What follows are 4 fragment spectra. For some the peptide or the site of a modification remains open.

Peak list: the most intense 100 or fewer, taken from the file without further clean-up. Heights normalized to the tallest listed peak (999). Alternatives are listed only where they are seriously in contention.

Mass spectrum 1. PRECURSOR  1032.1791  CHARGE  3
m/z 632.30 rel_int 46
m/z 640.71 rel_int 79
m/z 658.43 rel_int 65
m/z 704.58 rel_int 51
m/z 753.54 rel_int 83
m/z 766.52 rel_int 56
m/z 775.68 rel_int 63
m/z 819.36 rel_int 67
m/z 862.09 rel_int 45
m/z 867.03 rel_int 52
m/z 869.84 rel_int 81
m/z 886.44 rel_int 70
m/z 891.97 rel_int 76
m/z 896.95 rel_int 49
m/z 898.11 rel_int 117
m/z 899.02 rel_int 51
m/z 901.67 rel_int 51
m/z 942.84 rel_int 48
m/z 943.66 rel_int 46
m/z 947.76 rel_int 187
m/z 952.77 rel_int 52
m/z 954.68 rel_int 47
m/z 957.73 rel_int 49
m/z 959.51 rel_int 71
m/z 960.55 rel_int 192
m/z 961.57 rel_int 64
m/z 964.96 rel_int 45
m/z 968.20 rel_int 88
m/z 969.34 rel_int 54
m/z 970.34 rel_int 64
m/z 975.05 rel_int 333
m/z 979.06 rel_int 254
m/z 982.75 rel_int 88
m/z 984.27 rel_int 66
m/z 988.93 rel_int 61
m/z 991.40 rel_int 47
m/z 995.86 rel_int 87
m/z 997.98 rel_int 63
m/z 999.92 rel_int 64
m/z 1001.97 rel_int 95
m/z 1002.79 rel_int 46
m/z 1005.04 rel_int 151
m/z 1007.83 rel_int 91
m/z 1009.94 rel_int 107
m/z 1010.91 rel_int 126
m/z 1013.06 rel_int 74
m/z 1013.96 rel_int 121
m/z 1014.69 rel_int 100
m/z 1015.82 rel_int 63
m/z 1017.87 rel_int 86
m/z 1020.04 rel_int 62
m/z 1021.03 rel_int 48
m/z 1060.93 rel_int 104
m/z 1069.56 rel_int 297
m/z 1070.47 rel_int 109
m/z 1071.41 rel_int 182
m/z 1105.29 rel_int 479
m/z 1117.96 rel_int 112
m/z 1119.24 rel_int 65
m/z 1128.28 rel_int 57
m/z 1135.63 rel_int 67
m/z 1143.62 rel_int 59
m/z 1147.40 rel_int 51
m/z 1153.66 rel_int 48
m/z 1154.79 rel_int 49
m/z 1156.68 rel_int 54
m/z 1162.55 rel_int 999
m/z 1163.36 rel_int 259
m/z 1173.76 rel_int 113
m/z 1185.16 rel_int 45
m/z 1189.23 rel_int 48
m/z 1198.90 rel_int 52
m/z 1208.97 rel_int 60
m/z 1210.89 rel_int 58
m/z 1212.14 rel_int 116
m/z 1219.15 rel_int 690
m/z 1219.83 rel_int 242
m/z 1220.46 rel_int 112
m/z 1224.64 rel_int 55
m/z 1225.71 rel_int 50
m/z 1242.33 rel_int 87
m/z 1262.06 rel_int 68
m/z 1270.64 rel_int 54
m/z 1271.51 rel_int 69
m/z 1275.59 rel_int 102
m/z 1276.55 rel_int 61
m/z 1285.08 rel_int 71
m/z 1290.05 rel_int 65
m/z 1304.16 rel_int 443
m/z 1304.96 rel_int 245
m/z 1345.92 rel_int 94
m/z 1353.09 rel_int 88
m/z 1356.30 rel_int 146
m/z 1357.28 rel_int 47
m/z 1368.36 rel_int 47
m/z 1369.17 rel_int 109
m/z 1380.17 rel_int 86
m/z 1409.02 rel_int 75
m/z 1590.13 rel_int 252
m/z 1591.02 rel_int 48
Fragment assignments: 766.52 -> y8; 1069.56 -> y20(2+); 1105.29 -> y21(2+) +A; 1162.55 -> y22(2+) +D; 1219.15 -> y23(2+) +I; 1275.59 -> y24(2+) +L; 1304.16 -> y25(2+) +G; 869.84 -> y25(3+); 1369.17 -> y26(2+) +E; 975.05 -> y27(3+) +W; 658.43 -> b6; 753.54 -> y14-H2O(2+) or b7-H2O
Putative peptide: ATWEGLIDASDADLIAEQ(deam)EIWAATHPAAK, about even
Precursor neutral mass: 3093.515 Da

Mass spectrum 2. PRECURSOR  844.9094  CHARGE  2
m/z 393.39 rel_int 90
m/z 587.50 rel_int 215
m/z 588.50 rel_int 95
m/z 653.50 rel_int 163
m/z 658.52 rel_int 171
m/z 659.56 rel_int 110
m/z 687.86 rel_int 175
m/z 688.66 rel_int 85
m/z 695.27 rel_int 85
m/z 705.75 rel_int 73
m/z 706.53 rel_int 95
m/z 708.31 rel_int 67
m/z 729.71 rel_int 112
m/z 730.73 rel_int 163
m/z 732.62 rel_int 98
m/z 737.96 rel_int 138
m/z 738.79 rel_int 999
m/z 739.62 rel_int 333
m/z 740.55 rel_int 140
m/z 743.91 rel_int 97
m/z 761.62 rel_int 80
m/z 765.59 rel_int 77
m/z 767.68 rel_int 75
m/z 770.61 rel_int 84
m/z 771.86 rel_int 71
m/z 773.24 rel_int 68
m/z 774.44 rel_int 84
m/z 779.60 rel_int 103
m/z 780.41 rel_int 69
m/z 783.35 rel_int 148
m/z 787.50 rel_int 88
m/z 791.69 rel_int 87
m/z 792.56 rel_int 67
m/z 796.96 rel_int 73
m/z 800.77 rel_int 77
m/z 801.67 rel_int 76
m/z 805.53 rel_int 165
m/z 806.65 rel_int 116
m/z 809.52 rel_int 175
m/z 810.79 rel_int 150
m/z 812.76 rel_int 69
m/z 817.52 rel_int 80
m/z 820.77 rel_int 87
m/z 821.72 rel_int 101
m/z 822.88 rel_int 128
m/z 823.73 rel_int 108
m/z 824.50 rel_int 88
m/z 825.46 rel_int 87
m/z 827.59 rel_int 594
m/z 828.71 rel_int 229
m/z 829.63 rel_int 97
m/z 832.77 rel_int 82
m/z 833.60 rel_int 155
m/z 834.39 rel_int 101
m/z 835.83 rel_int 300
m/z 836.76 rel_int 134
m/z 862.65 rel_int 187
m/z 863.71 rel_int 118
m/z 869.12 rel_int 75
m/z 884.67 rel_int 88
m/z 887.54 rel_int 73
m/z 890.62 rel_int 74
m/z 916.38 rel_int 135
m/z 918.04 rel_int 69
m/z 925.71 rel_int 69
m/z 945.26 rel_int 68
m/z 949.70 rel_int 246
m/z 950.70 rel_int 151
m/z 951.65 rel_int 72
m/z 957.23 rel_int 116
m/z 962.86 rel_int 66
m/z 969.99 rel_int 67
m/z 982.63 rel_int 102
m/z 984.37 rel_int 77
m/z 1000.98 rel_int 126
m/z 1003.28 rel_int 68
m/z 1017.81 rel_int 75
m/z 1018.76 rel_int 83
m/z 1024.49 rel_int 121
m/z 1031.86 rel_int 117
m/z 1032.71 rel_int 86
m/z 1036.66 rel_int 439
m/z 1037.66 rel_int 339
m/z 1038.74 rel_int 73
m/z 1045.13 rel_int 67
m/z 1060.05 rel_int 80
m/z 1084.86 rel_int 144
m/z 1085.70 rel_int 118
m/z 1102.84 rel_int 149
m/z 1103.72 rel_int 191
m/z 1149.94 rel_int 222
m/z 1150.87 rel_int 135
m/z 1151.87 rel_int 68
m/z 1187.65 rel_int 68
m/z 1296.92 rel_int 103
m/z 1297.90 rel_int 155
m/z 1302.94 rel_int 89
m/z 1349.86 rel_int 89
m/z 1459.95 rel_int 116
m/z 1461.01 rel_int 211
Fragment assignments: 587.50 -> y5; 658.52 -> y6 +A; 805.53 -> y7 +F; 862.65 -> y8 +G; 949.70 -> y9 +S; 1036.66 -> y10 +S; 1296.92 -> y12 +FL; 1459.95 -> y13 +Y; 730.73 -> y13(2+); 393.39 -> b3 +TQY; 653.50 -> b5 +FL; 740.55 -> b6 +S; 827.59 -> b7 +S; 884.67 -> b8 +G; 1102.84 -> b10 +FA; 809.52 -> b7-H2O; 835.83 -> precursor-H2O(2+); 588.50 -> y5+i; 828.71 -> b7+i; 863.71 -> y8+i; 950.70 -> y9+i; 1037.66 -> y10+i
Putative peptide: TQYFLSSGFAFVHAN, almost certain
Monoisotopic mass: 1687.7995 Da | Bonds covered: 8 of 14 | Protein match: ATP synthase F1 complex delta/epsilon subunit N-terminal domain-containing protein (SELMODRAFT_166842, D8R026) | Residues: 139-153 | Protein's organism: Selaginella moellendorffii | Precursor neutral mass: 1687.804 Da

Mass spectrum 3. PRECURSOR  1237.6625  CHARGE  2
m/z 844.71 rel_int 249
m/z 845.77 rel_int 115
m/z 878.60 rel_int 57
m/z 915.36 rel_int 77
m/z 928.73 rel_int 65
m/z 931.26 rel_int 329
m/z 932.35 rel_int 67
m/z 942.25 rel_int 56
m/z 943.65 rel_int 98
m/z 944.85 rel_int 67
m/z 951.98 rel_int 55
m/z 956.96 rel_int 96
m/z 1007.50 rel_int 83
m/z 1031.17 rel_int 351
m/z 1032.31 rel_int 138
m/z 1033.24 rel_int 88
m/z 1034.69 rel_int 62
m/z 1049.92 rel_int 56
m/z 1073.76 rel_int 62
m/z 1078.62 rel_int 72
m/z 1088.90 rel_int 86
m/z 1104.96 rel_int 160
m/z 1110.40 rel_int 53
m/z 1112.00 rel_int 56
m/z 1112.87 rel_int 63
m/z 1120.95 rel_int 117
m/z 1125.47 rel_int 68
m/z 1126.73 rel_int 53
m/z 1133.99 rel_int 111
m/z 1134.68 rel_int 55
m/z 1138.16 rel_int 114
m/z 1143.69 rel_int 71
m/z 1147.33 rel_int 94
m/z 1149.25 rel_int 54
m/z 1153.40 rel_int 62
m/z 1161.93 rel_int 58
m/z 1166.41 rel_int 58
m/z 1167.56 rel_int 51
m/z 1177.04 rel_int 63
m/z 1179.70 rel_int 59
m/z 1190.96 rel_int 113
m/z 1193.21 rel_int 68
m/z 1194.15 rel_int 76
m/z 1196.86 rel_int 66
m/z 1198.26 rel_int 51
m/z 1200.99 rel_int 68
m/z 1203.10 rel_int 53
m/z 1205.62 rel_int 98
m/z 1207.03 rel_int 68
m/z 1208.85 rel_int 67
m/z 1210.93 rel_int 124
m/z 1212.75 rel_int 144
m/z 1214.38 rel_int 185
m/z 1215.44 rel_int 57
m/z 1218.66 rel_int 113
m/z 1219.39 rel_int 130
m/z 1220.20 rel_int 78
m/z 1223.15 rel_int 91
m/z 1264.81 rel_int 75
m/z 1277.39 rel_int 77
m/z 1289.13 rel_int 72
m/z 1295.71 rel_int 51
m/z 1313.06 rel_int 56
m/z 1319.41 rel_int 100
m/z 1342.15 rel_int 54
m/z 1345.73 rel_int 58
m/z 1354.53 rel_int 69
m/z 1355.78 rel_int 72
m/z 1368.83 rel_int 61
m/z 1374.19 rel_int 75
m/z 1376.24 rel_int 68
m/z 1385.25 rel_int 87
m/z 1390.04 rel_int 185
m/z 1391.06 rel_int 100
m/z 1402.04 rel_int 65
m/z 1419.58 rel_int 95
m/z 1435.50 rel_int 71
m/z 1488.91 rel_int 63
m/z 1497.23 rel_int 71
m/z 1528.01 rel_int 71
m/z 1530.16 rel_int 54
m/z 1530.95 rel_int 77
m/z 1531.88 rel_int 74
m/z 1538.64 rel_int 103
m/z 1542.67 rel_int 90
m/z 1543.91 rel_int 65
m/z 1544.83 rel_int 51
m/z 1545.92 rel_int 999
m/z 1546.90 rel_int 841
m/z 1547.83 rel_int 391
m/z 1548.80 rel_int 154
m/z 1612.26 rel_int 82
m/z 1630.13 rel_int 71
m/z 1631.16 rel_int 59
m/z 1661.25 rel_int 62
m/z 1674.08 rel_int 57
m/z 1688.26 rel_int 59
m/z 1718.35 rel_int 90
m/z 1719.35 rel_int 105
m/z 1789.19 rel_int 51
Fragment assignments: 844.71 -> y7; 943.65 -> y8 +V; 1390.04 -> y12; 1545.92 -> y14 +GV; 1789.19 -> y17 +AGD; 928.73 -> b10; 1530.95 -> b16; 1528.01 -> y14-H2O; 845.77 -> y7+i; 1391.06 -> y12+i; 1531.88 -> b16+i; 1546.90 -> y14+i
Putative peptide: LGQSADIAGDGVGFLEVPISFRPK picked at isotope +1, more likely than not
Precursor neutral mass: 2473.310 Da (M+1 peak)

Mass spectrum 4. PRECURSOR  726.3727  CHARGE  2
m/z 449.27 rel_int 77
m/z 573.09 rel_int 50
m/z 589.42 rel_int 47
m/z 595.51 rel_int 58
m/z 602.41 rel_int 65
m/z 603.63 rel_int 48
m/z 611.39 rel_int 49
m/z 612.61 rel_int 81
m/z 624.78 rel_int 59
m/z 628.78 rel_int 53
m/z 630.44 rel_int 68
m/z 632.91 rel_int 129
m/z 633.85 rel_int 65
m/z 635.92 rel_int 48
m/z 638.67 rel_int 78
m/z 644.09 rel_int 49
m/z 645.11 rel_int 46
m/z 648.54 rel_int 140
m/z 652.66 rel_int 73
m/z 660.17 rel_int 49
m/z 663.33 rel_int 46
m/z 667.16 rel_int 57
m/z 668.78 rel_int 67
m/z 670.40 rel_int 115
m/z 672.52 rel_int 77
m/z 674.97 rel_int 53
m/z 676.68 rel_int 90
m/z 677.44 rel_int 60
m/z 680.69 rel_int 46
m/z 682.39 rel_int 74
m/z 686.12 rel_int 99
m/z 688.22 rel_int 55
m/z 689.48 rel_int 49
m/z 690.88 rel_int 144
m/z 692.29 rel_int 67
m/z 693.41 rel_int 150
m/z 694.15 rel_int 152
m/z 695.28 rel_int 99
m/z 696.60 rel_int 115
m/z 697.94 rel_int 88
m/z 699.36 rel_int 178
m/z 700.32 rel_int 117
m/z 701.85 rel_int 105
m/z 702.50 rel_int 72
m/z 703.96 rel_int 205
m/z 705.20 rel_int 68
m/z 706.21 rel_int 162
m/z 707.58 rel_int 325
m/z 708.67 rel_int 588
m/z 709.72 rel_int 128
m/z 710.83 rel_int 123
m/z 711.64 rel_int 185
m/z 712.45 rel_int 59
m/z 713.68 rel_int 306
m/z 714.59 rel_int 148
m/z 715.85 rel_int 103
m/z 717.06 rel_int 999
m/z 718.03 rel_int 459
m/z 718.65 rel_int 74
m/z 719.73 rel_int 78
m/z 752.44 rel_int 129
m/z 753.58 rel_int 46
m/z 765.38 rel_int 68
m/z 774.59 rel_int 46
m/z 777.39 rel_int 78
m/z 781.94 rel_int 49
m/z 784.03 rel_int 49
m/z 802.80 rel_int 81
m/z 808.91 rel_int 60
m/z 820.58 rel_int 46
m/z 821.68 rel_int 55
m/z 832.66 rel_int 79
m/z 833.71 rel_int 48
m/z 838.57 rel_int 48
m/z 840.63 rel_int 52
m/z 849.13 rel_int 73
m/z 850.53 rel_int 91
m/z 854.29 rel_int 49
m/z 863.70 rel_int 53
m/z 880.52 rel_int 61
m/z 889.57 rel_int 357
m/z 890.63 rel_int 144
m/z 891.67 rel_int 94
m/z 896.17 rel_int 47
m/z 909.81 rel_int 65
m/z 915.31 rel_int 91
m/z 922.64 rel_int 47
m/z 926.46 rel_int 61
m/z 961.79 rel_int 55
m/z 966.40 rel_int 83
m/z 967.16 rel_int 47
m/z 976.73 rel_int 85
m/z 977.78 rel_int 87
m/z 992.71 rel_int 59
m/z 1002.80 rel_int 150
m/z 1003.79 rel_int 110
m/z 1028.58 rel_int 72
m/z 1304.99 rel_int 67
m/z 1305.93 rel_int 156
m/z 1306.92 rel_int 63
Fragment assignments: 752.44 -> y6; 889.57 -> y7 +H; 1002.80 -> y8 +L; 632.91 -> y10(2+) +YV; 449.27 -> b4; 699.36 -> b6 +LH; 717.06 -> precursor-H2O(2+); 753.58 -> y6+i; 890.63 -> y7+i; 1003.79 -> y8+i
Putative peptide: GEYVLHNYTQVK picked at isotope +1, almost certain
Monoisotopic mass: 1449.7252 Da | Bonds covered: 4 of 11 | Precursor neutral mass: 1450.731 Da (M+1 peak)

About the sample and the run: Organism: Selaginella moellendorffii. Native extract in Tris/NaCl/NP40 buffer; SEC or triple-column ion exchange (PolyWax, PolyWax, PolyCAT) HPLC fractionation; SP3 or ultrafiltration buffer exchange, reduction/alkylation, trypsin digest, C18 desalting; 75 min data-dependent LC-MS/MS on Orbitrap Fusion/Lumos. Enzyme used for proteolysis: trypsin. Instrument: Orbitrap Fusion Lumos. Fragment tolerance: 0.5 m/z.